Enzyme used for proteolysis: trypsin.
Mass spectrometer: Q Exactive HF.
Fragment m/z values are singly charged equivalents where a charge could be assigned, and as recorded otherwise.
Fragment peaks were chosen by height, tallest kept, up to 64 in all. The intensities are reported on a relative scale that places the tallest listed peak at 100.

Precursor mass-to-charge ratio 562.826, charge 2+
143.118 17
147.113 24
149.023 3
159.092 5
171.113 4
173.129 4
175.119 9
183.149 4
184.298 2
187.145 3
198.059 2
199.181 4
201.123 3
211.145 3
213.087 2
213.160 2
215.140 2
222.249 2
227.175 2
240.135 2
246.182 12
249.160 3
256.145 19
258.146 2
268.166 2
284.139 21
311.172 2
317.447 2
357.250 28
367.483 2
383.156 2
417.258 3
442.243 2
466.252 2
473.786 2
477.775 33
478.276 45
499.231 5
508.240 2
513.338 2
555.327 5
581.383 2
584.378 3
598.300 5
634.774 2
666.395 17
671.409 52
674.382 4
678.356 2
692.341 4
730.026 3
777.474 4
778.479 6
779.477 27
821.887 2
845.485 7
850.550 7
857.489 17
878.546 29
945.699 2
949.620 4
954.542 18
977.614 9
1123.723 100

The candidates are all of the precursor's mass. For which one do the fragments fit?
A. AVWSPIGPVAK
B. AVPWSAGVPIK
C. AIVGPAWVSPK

B fits best. Counting the matched b and y ions gives 5 for A, 10 for B and 1 for C.

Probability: 99%
Peaks accounted for: 143.118 (a2), 147.113 (y1), 159.092 (immonium W), 171.113 (b2), 268.166 (b3), 357.250 (y3), 477.775 (y9(2+)), 499.231 (int. PWSAG), 513.338 (y5), 584.378 (y6), 598.300 (int. PWSAGV), 671.409 (y7), 857.489 (y8), 954.542 (y9)